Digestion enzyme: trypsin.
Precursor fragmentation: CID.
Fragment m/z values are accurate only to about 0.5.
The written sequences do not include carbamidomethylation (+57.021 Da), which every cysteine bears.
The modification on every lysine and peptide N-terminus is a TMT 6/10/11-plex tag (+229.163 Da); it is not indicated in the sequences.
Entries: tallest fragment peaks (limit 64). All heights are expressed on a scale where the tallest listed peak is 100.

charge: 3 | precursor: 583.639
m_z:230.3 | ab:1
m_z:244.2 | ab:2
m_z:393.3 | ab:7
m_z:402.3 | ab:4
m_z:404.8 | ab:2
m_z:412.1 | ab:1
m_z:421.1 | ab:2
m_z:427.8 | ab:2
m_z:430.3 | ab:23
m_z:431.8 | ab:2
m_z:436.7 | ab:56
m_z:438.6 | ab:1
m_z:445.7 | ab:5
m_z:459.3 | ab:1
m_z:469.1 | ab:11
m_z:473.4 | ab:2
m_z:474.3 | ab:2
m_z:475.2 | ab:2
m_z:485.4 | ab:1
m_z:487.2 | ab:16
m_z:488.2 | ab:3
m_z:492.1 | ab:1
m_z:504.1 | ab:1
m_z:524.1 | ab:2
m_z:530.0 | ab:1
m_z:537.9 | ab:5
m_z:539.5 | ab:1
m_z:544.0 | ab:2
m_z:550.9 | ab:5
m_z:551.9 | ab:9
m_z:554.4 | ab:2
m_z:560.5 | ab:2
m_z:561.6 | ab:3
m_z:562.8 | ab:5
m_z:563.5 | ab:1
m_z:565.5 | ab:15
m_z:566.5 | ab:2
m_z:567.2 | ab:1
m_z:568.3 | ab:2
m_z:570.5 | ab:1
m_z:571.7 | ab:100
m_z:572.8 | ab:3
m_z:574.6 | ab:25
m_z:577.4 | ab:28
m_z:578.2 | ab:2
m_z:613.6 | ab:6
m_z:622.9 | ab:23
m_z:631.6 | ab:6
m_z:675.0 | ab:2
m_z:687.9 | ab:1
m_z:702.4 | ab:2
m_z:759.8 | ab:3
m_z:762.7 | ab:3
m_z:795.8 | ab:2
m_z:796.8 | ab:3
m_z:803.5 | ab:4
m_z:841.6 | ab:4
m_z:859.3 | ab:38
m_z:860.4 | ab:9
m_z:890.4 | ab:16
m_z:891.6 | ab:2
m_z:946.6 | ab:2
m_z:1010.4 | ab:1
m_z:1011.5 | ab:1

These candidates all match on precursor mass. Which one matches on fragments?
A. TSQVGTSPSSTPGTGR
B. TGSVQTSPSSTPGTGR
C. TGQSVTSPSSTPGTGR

Selected: B, TGSVQTSPSSTPGTGR. A count of matched b and y ions gives 12 for A, 14 for B and 12 for C.

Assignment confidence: near certain, 99%
Fragment annotation:
- 487.2: y5
- 244.2: y5^2
- 859.3: y9
- 430.3: y9^2
- 803.5: b6
- 890.4: b7
- 537.9: b9^2
- 469.1: y5-H2O
- 622.9: b11-H2O^2
- 488.2: y5 iso1
- 860.4: y9 iso1